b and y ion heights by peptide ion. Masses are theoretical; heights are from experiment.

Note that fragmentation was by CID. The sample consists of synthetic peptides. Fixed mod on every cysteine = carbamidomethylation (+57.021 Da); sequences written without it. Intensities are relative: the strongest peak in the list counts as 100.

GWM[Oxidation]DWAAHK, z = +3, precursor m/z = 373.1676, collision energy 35
m/z 142.589; i 1; ann y(2)^2,
m/z 147.113; i 1; ann y(1),
m/z 178.108; i 1; ann y(3)^2,
m/z 213.627; i 1; ann y(4)^2,
m/z 244.108; i 18; ann b(2),
m/z 284.172; i 1; ann y(2),
m/z 306.666; i 11; ann y(5)^2,
m/z 355.209; i 7; ann y(3),
m/z 364.180; i 8; ann y(6)^2,
m/z 391.143; i 1; ann b(3),
m/z 426.246; i 5; ann y(4),
m/z 437.697; i 100; ann y(7)^2,
m/z 486.195; i 1; ann b(8)^2,
m/z 506.170; i 4; ann b(4),
m/z 530.737; i 2; ann y(8)^2,
m/z 612.325; i 1; ann y(5),
m/z 692.250; i 1; ann b(5),
m/z 727.352; i 1; ann y(6),
m/z 763.287; i 1; ann b(6),
m/z 834.324; i 1; ann b(7),
m/z 874.388; i 1; ann y(7)

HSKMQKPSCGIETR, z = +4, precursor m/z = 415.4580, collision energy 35
m/z 162.083; i 1; ann b(4)^3,
m/z 175.119; i 10; ann y(1),
m/z 177.100; i 1; ann b(3)^2,
m/z 203.108; i 5; ann y(3)^2,
m/z 225.098; i 2; ann b(2),
m/z 247.467; i 1; ann b(6)^3,
m/z 259.650; i 5; ann y(4)^2,
m/z 276.167; i 24; ann y(2),
m/z 288.161; i 2; ann y(5)^2,
m/z 308.829; i 3; ann b(8)^3,
m/z 353.193; i 5; ann b(3),
m/z 368.176; i 4; ann y(6)^2,
m/z 370.697; i 6; ann b(6)^2,
m/z 381.180; i 7; ann b(10)^3,
m/z 405.209; i 100; ann y(3),
m/z 411.692; i 1; ann y(7)^2,
m/z 418.874; i 2; ann b(11)^3,
m/z 419.224; i 2; ann b(7)^2,
m/z 436.213; i 5; ann y(11)^3,
m/z 460.219; i 10; ann y(8)^2,
m/z 461.888; i 5; ann b(12)^3,
m/z 462.740; i 11; ann b(8)^2,
m/z 478.911; i 3; ann y(12)^3,
m/z 495.571; i 10; ann b(13)^3,
m/z 507.922; i 8; ann y(13)^3,
m/z 518.293; i 20; ann y(4),
m/z 524.266; i 14; ann y(9)^2,
m/z 542.755; i 4; ann b(9)^2,
m/z 571.266; i 34; ann b(10)^2,
m/z 575.315; i 18; ann y(5),
m/z 588.296; i 2; ann y(10)^2,
m/z 612.292; i 2; ann b(5),
m/z 627.808; i 8; ann b(11)^2,
m/z 653.816; i 3; ann y(11)^2,
m/z 735.345; i 1; ann y(6),
m/z 740.387; i 1; ann b(6),
m/z 822.377; i 1; ann y(7),
m/z 837.440; i 1; ann b(7),
m/z 919.430; i 1; ann y(8)

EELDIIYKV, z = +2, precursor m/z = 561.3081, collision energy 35
m/z 246.181; i 26; ann y(2),
m/z 259.092; i 6; ann b(2),
m/z 372.177; i 4; ann b(3),
m/z 409.245; i 67; ann y(3),
m/z 432.265; i 8; ann y(7)^2,
m/z 487.203; i 6; ann b(4),
m/z 496.787; i 2; ann y(8)^2,
m/z 522.329; i 100; ann y(4),
m/z 600.288; i 10; ann b(5),
m/z 635.413; i 16; ann y(5),
m/z 713.372; i 10; ann b(6),
m/z 750.440; i 21; ann y(6),
m/z 863.524; i 12; ann y(7),
m/z 876.435; i 17; ann b(7),
m/z 992.566; i 1; ann y(8),
m/z 1004.530; i 8; ann b(8)

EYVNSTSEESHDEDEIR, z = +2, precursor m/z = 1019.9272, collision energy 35
m/z 288.203; i 8; ann y(2),
m/z 293.113; i 3; ann b(2),
m/z 392.182; i 2; ann b(3),
m/z 417.246; i 38; ann y(3),
m/z 506.225; i 3; ann b(4),
m/z 532.273; i 22; ann y(4),
m/z 565.241; i 2; ann y(9)^2,
m/z 593.257; i 3; ann b(5),
m/z 632.260; i 2; ann b(11)^2,
m/z 661.315; i 48; ann y(5),
m/z 673.279; i 8; ann y(11)^2,
m/z 694.304; i 2; ann b(6),
m/z 723.803; i 8; ann y(12)^2,
m/z 754.295; i 1; ann b(13)^2,
m/z 767.319; i 30; ann y(13)^2,
m/z 776.342; i 58; ann y(6),
m/z 781.336; i 3; ann b(7),
m/z 824.340; i 81; ann y(14)^2,
m/z 873.874; i 69; ann y(15)^2,
m/z 876.329; i 2; ann b(15)^2,
m/z 910.379; i 3; ann b(8),
m/z 913.401; i 58; ann y(7),
m/z 932.871; i 1; ann b(16)^2,
m/z 955.406; i 33; ann y(16)^2,
m/z 1000.433; i 100; ann y(8),
m/z 1039.422; i 4; ann b(9),
m/z 1126.453; i 3; ann b(10),
m/z 1129.476; i 63; ann y(9),
m/z 1258.518; i 39; ann y(10),
m/z 1263.512; i 17; ann b(11),
m/z 1345.550; i 88; ann y(11),
m/z 1378.539; i 23; ann b(12),
m/z 1446.598; i 40; ann y(12),
m/z 1507.582; i 13; ann b(13),
m/z 1533.630; i 33; ann y(13),
m/z 1622.609; i 31; ann b(14),
m/z 1647.673; i 23; ann y(14),
m/z 1746.741; i 3; ann y(15),
m/z 1751.651; i 18; ann b(15),
m/z 1864.736; i 11; ann b(16)

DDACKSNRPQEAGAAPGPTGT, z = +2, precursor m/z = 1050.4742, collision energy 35
m/z 302.098; i 1; ann b(3),
m/z 375.187; i 5; ann y(4),
m/z 432.209; i 2; ann y(5),
m/z 462.129; i 1; ann b(4),
m/z 529.262; i 64; ann y(6),
m/z 590.224; i 1; ann b(5),
m/z 600.299; i 14; ann y(7),
m/z 671.336; i 1; ann y(8),
m/z 677.256; i 1; ann b(6),
m/z 712.350; i 1; ann y(15)^2,
m/z 728.357; i 1; ann y(9),
m/z 750.828; i 1; ann b(14)^2,
m/z 755.866; i 1; ann y(16)^2,
m/z 786.347; i 1; ann b(15)^2,
m/z 791.299; i 1; ann b(7),
m/z 799.394; i 4; ann y(10),
m/z 819.913; i 2; ann y(17)^2,
m/z 834.873; i 2; ann b(16)^2,
m/z 863.384; i 4; ann b(17)^2,
m/z 899.929; i 3; ann y(18)^2,
m/z 911.910; i 1; ann b(18)^2,
m/z 928.437; i 1; ann y(11),
m/z 935.447; i 37; ann y(19)^2,
m/z 947.400; i 12; ann b(8),
m/z 962.434; i 7; ann b(19)^2,
m/z 990.945; i 8; ann b(20)^2,
m/z 992.961; i 23; ann y(20)^2,
m/z 1044.453; i 1; ann b(9),
m/z 1056.496; i 1; ann y(12),
m/z 1153.548; i 7; ann y(13),
m/z 1172.511; i 3; ann b(10),
m/z 1301.554; i 9; ann b(11),
m/z 1309.650; i 3; ann y(14),
m/z 1372.591; i 10; ann b(12),
m/z 1423.692; i 3; ann y(15),
m/z 1429.612; i 5; ann b(13),
m/z 1500.650; i 20; ann b(14),
m/z 1510.724; i 11; ann y(16),
m/z 1571.687; i 100; ann b(15),
m/z 1638.819; i 1; ann y(17),
m/z 1668.740; i 1; ann b(16),
m/z 1725.761; i 3; ann b(17),
m/z 1798.850; i 1; ann y(18)

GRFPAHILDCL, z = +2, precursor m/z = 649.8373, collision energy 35
m/z 214.130; i 4; ann b(2),
m/z 265.148; i 1; ann b(5)^2,
m/z 292.133; i 28; ann y(2),
m/z 333.677; i 14; ann b(6)^2,
m/z 361.198; i 8; ann b(3),
m/z 390.219; i 22; ann b(7)^2,
m/z 407.159; i 15; ann y(3),
m/z 421.215; i 1; ann y(7)^2,
m/z 446.761; i 31; ann b(8)^2,
m/z 458.251; i 3; ann b(4),
m/z 504.275; i 56; ann b(9)^2,
m/z 520.244; i 24; ann y(4),
m/z 529.288; i 29; ann b(5),
m/z 543.276; i 2; ann y(9)^2,
m/z 584.290; i 100; ann b(10)^2,
m/z 621.327; i 19; ann y(10)^2,
m/z 633.328; i 22; ann y(5),
m/z 666.347; i 34; ann b(6),
m/z 770.387; i 22; ann y(6),
m/z 779.431; i 67; ann b(7),
m/z 841.424; i 2; ann y(7),
m/z 892.515; i 43; ann b(8),
m/z 938.476; i 9; ann y(8),
m/z 1007.542; i 30; ann b(9),
m/z 1085.545; i 7; ann y(9),
m/z 1167.573; i 2; ann b(10)

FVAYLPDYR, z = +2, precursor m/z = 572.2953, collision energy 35
m/z 175.119; i 1; ann y(1),
m/z 247.144; i 33; ann b(2),
m/z 275.635; i 1; ann y(4)^2,
m/z 318.181; i 22; ann b(3),
m/z 332.177; i 1; ann y(5)^2,
m/z 338.182; i 26; ann y(2),
m/z 449.227; i 3; ann y(7)^2,
m/z 453.209; i 18; ann y(3),
m/z 481.245; i 24; ann b(4),
m/z 498.761; i 4; ann y(8)^2,
m/z 550.262; i 100; ann y(4),
m/z 594.329; i 44; ann b(5),
m/z 663.346; i 55; ann y(5),
m/z 691.381; i 1; ann b(6),
m/z 806.408; i 14; ann b(7),
m/z 826.409; i 40; ann y(6),
m/z 897.446; i 98; ann y(7),
m/z 969.472; i 1; ann b(8),
m/z 996.515; i 1; ann y(8)

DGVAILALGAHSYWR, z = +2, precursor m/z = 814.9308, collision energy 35
m/z 272.124; i 6; ann b(3),
m/z 343.161; i 10; ann b(4),
m/z 361.198; i 4; ann y(2),
m/z 456.245; i 10; ann b(5),
m/z 495.251; i 1; ann y(8)^2,
m/z 524.262; i 13; ann y(3),
m/z 530.770; i 2; ann y(9)^2,
m/z 553.304; i 1; ann b(12)^2,
m/z 569.329; i 7; ann b(6),
m/z 587.312; i 9; ann y(10)^2,
m/z 611.294; i 25; ann y(4),
m/z 634.835; i 1; ann b(13)^2,
m/z 640.366; i 24; ann b(7),
m/z 643.854; i 12; ann y(11)^2,
m/z 679.372; i 17; ann y(12)^2,
m/z 727.875; i 1; ann b(14)^2,
m/z 728.907; i 2; ann y(13)^2,
m/z 748.353; i 34; ann y(5),
m/z 753.451; i 13; ann b(8),
m/z 757.417; i 20; ann y(14)^2,
m/z 819.390; i 3; ann y(6),
m/z 876.411; i 100; ann y(7),
m/z 881.509; i 6; ann b(10),
m/z 989.495; i 47; ann y(8),
m/z 1018.568; i 14; ann b(11),
m/z 1060.532; i 57; ann y(9),
m/z 1105.600; i 7; ann b(12),
m/z 1173.616; i 47; ann y(10),
m/z 1268.663; i 4; ann b(13),
m/z 1286.700; i 8; ann y(11),
m/z 1357.738; i 4; ann y(12),
m/z 1454.743; i 5; ann b(14),
m/z 1456.806; i 1; ann y(13)

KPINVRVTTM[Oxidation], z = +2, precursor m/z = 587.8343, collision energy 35
m/z 166.053; i 1; ann y(1),
m/z 226.155; i 14; ann b(2),
m/z 267.101; i 11; ann y(2),
m/z 312.163; i 1; ann y(5)^2,
m/z 339.239; i 7; ann b(3),
m/z 354.729; i 1; ann b(6)^2,
m/z 368.149; i 4; ann y(3),
m/z 404.264; i 1; ann b(7)^2,
m/z 453.282; i 3; ann b(4),
m/z 454.787; i 7; ann b(8)^2,
m/z 467.217; i 4; ann y(4),
m/z 475.260; i 2; ann y(8)^2,
m/z 505.311; i 21; ann b(9)^2,
m/z 523.787; i 100; ann y(9)^2,
m/z 552.350; i 11; ann b(5),
m/z 623.318; i 24; ann y(5),
m/z 708.452; i 5; ann b(6),
m/z 722.387; i 20; ann y(6),
m/z 807.520; i 7; ann b(7),
m/z 836.429; i 74; ann y(7),
m/z 908.568; i 7; ann b(8),
m/z 949.514; i 43; ann y(8),
m/z 1009.615; i 4; ann b(9),
m/z 1046.566; i 85; ann y(9)

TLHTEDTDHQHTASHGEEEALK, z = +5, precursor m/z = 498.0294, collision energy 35
m/z 147.113; i 5; ann y(1),
m/z 215.139; i 26; ann b(2),
m/z 227.126; i 2; ann b(4)^2,
m/z 260.197; i 7; ann y(2),
m/z 291.648; i 6; ann b(5)^2,
m/z 295.163; i 1; ann y(5)^2,
m/z 304.819; i 1; ann y(8)^3,
m/z 331.234; i 13; ann y(3),
m/z 333.830; i 6; ann y(9)^3,
m/z 349.161; i 9; ann b(6)^2,
m/z 350.821; i 5; ann b(9)^3,
m/z 352.198; i 21; ann b(3),
m/z 357.509; i 2; ann y(10)^3,
m/z 359.685; i 4; ann y(6)^2,
m/z 388.195; i 13; ann y(7)^2,
m/z 391.191; i 33; ann y(11)^3,
m/z 393.507; i 4; ann b(10)^3,
m/z 439.194; i 39; ann b(11)^3,
m/z 453.246; i 16; ann b(4),
m/z 456.725; i 7; ann y(8)^2,
m/z 457.199; i 17; ann b(8)^2,
m/z 460.277; i 17; ann y(4),
m/z 472.876; i 50; ann b(12)^3,
m/z 479.564; i 27; ann y(13)^3,
m/z 500.241; i 3; ann y(9)^2,
m/z 525.250; i 62; ann y(14)^3,
m/z 525.566; i 62; ann b(14)^3,
m/z 525.728; i 62; ann b(9)^2,
m/z 535.759; i 40; ann y(10)^2,
m/z 563.592; i 21; ann y(15)^3,
m/z 571.252; i 18; ann b(15)^3,
m/z 582.288; i 13; ann b(5),
m/z 586.283; i 39; ann y(11)^2,
m/z 589.319; i 36; ann y(5),
m/z 590.259; i 16; ann b(16)^3,
m/z 597.275; i 100; ann y(16)^3,
m/z 633.273; i 5; ann b(17)^3,
m/z 635.617; i 62; ann y(17)^3,
m/z 654.813; i 19; ann y(12)^2,
m/z 658.287; i 18; ann b(11)^2,
m/z 676.288; i 9; ann b(18)^3,
m/z 697.315; i 43; ann b(6),
m/z 708.811; i 3; ann b(12)^2,
m/z 712.314; i 12; ann y(19)^3,
m/z 718.362; i 8; ann y(6),
m/z 718.842; i 8; ann y(13)^2,
m/z 719.302; i 24; ann b(19)^3,
m/z 742.981; i 42; ann b(20)^3,
m/z 775.383; i 18; ann y(7),
m/z 780.676; i 2; ann b(21)^3,
m/z 787.845; i 4; ann b(14)^2,
m/z 795.695; i 1; ann y(21)^3,
m/z 798.363; i 3; ann b(7),
m/z 856.375; i 1; ann b(15)^2,
m/z 895.409; i 4; ann y(16)^2,
m/z 912.442; i 2; ann y(8),
m/z 913.390; i 12; ann b(8),
m/z 949.407; i 1; ann b(17)^2,
m/z 999.474; i 1; ann y(9),
m/z 1050.449; i 1; ann b(9),
m/z 1070.511; i 1; ann y(10),
m/z 1171.559; i 1; ann y(11),
m/z 1178.507; i 1; ann b(10),
m/z 1574.683; i 1; ann b(14)

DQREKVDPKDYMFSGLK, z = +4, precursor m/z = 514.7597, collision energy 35
m/z 147.113; i 1; ann y(1),
m/z 159.113; i 1; ann y(3)^2,
m/z 244.093; i 1; ann b(2),
m/z 252.805; i 1; ann b(6)^3,
m/z 260.197; i 1; ann y(2),
m/z 265.122; i 1; ann b(4)^2,
m/z 276.163; i 1; ann y(5)^2,
m/z 291.147; i 1; ann b(7)^3,
m/z 317.218; i 1; ann y(3),
m/z 323.498; i 1; ann b(8)^3,
m/z 329.169; i 1; ann b(5)^2,
m/z 366.196; i 1; ann b(9)^3,
m/z 378.704; i 12; ann b(6)^2,
m/z 400.194; i 2; ann b(3),
m/z 404.250; i 4; ann y(4),
m/z 404.539; i 4; ann b(10)^3,
m/z 423.215; i 1; ann y(7)^2,
m/z 434.213; i 1; ann y(11)^3,
m/z 436.217; i 63; ann b(7)^2,
m/z 458.893; i 2; ann b(11)^3,
m/z 467.236; i 1; ann y(12)^3,
m/z 480.728; i 1; ann y(8)^2,
m/z 484.743; i 2; ann b(8)^2,
m/z 502.573; i 7; ann b(12)^3,
m/z 509.934; i 1; ann y(13)^3,
m/z 529.237; i 2; ann b(4),
m/z 544.776; i 2; ann y(9)^2,
m/z 548.791; i 3; ann b(9)^2,
m/z 551.319; i 6; ann y(5),
m/z 551.596; i 6; ann b(13)^3,
m/z 593.302; i 100; ann y(10)^2,
m/z 599.614; i 3; ann b(15)^3,
m/z 606.304; i 2; ann b(10)^2,
m/z 637.309; i 1; ann b(16)^3,
m/z 647.668; i 1; ann y(16)^3,
m/z 650.816; i 5; ann y(11)^2,
m/z 657.331; i 4; ann b(5),
m/z 682.359; i 3; ann y(6),
m/z 687.836; i 1; ann b(11)^2,
m/z 700.350; i 1; ann y(12)^2,
m/z 753.356; i 1; ann b(12)^2,
m/z 756.400; i 1; ann b(6),
m/z 764.397; i 1; ann y(13)^2,
m/z 845.423; i 2; ann y(7),
m/z 870.406; i 1; ann b(14)^2,
m/z 871.427; i 1; ann b(7),
m/z 898.917; i 2; ann b(15)^2,
m/z 955.459; i 1; ann b(16)^2,
m/z 960.450; i 4; ann y(8),
m/z 1088.544; i 1; ann y(9)

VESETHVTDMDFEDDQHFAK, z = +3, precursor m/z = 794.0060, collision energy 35
m/z 229.118; i 2; ann b(2),
m/z 315.672; i 7; ann y(5)^2,
m/z 316.150; i 2; ann b(3),
m/z 342.153; i 26; ann b(6)^2,
m/z 365.218; i 10; ann y(3),
m/z 373.185; i 8; ann y(6)^2,
m/z 442.211; i 4; ann b(8)^2,
m/z 445.193; i 7; ann b(4),
m/z 495.220; i 6; ann y(8)^2,
m/z 502.277; i 14; ann y(4),
m/z 546.241; i 9; ann b(5),
m/z 565.245; i 9; ann b(10)^2,
m/z 568.754; i 30; ann y(9)^2,
m/z 626.267; i 22; ann y(10)^2,
m/z 630.336; i 16; ann y(5),
m/z 683.299; i 12; ann b(6),
m/z 691.788; i 18; ann y(11)^2,
m/z 696.293; i 9; ann b(12)^2,
m/z 745.363; i 24; ann y(6),
m/z 749.301; i 100; ann y(12)^2,
m/z 782.368; i 35; ann b(7),
m/z 799.825; i 9; ann y(13)^2,
m/z 818.328; i 7; ann b(14)^2,
m/z 849.359; i 9; ann y(14)^2,
m/z 860.390; i 34; ann y(7),
m/z 875.841; i 6; ann b(15)^2,
m/z 883.416; i 14; ann b(8),
m/z 917.889; i 24; ann y(15)^2,
m/z 939.870; i 8; ann b(16)^2,
m/z 968.413; i 22; ann y(16)^2,
m/z 989.432; i 30; ann y(8),
m/z 998.443; i 17; ann b(9),
m/z 1008.400; i 11; ann b(17)^2,
m/z 1032.934; i 21; ann y(17)^2,
m/z 1076.450; i 71; ann y(18)^2,
m/z 1081.934; i 18; ann b(18)^2,
m/z 1136.501; i 11; ann y(9),
m/z 1140.971; i 15; ann y(19)^2,
m/z 1244.510; i 22; ann b(11),
m/z 1251.528; i 8; ann y(10),
m/z 1382.568; i 1; ann y(11),
m/z 1391.578; i 3; ann b(12),
m/z 1497.595; i 2; ann y(12),
m/z 1520.621; i 1; ann b(13),
m/z 1697.711; i 1; ann y(14),
m/z 1750.675; i 1; ann b(15),
m/z 1935.818; i 1; ann y(16)

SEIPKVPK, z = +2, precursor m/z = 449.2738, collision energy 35
m/z 147.113; i 1; ann y(1),
m/z 217.082; i 44; ann b(2),
m/z 236.168; i 1; ann y(4)^2,
m/z 244.166; i 9; ann y(2),
m/z 284.694; i 4; ann y(5)^2,
m/z 327.695; i 1; ann b(6)^2,
m/z 330.166; i 10; ann b(3),
m/z 341.237; i 25; ann y(6)^2,
m/z 343.234; i 3; ann y(3),
m/z 376.221; i 1; ann b(7)^2,
m/z 405.758; i 2; ann y(7)^2,
m/z 427.219; i 1; ann b(4),
m/z 471.329; i 2; ann y(4),
m/z 555.314; i 1; ann b(5),
m/z 568.382; i 100; ann y(5),
m/z 654.382; i 10; ann b(6),
m/z 681.466; i 25; ann y(6),
m/z 751.435; i 2; ann b(7),
m/z 810.508; i 1; ann y(7)

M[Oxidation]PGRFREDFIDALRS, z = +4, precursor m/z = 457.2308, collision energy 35
m/z 188.121; i 1; ann y(3)^2,
m/z 223.640; i 3; ann y(4)^2,
m/z 245.095; i 1; ann b(2),
m/z 254.467; i 1; ann b(6)^3,
m/z 262.151; i 6; ann y(2),
m/z 281.153; i 6; ann y(5)^2,
m/z 297.482; i 1; ann b(7)^3,
m/z 303.147; i 1; ann b(5)^2,
m/z 335.824; i 3; ann b(8)^3,
m/z 337.695; i 1; ann y(6)^2,
m/z 375.235; i 11; ann y(3),
m/z 381.197; i 1; ann b(6)^2,
m/z 384.847; i 4; ann b(9)^3,
m/z 407.879; i 1; ann y(10)^3,
m/z 411.229; i 1; ann y(7)^2,
m/z 422.541; i 14; ann b(10)^3,
m/z 446.272; i 11; ann y(4),
m/z 460.884; i 1; ann b(11)^3,
m/z 484.563; i 8; ann b(12)^3,
m/z 503.232; i 4; ann b(8)^2,
m/z 508.935; i 1; ann y(12)^3,
m/z 522.257; i 2; ann b(13)^3,
m/z 527.943; i 1; ann y(13)^3,
m/z 533.264; i 1; ann y(9)^2,
m/z 560.294; i 1; ann y(14)^3,
m/z 561.299; i 35; ann y(5),
m/z 574.291; i 3; ann b(14)^3,
m/z 576.766; i 100; ann b(9)^2,
m/z 605.286; i 1; ann b(5),
m/z 611.315; i 1; ann y(10)^2,
m/z 633.308; i 13; ann b(10)^2,
m/z 674.383; i 1; ann y(6),
m/z 684.849; i 1; ann y(11)^2,
m/z 690.822; i 8; ann b(11)^2,
m/z 726.340; i 3; ann b(12)^2,
m/z 761.388; i 1; ann b(6),
m/z 791.410; i 1; ann y(13)^2,
m/z 821.452; i 1; ann y(7),
m/z 1065.521; i 1; ann y(9)